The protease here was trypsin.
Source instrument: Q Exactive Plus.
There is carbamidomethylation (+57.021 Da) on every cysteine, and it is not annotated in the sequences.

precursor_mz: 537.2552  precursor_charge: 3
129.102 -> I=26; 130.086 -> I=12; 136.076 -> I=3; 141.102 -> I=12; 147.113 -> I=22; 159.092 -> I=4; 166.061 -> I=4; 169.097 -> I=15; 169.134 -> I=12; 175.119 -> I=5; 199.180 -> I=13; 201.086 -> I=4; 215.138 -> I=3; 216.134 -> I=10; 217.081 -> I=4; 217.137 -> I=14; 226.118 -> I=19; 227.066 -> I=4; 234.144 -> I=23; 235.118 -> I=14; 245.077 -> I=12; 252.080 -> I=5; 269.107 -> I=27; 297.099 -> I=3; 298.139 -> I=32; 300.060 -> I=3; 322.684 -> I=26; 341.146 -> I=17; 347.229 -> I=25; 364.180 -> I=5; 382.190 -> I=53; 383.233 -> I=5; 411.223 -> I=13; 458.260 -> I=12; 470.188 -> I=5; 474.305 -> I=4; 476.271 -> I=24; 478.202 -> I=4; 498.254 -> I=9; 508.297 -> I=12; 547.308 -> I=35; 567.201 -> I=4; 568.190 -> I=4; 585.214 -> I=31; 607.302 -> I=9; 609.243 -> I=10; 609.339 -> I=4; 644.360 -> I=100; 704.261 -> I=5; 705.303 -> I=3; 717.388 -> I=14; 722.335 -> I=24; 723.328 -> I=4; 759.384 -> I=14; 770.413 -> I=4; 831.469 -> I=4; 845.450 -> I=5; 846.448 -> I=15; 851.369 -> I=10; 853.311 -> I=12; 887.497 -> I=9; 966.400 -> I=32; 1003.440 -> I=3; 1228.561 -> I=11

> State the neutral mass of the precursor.
It is 1608.744 Da, since (m/z − 1.00728) × 3 gives that value.

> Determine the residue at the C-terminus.
K, that is, lysine.

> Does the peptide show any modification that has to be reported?
No, there is none to report.

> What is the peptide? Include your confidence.
* IMHPQDEDPAELSK	firm

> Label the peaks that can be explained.
129.102  y1-H2O
130.086  y1-NH3
141.102  int PA-CO
147.113  y1
169.097  int PA
201.086  int AE
216.134  y2-H2O
217.081  int DE-CO
217.137  a2
226.118  int PQ
227.066  int DE-H2O
234.144  y2
235.118  int HP
245.077  int DE
269.107  int MH
298.139  int PAE
322.684  y6 2+
341.146  int PQD
347.229  y3
364.180  b3-H2O
382.190  b3
411.223  int PAEL
458.260  y4-H2O
470.188  int PQDE
476.271  y4
478.202  int HPQD
498.254  int PAELS
547.308  y5
585.214  int PQDED
607.302  b5
644.360  y6
705.303  b6-NH3
722.335  b6
723.328  b13-H2O 2+
759.384  y7
851.369  b7
966.400  b8
1228.561  y11

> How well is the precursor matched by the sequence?
The m/z calculates to 537.2557, so the error is -1.0 ppm.

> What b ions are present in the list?
b3, b5, b6, b7 and b8.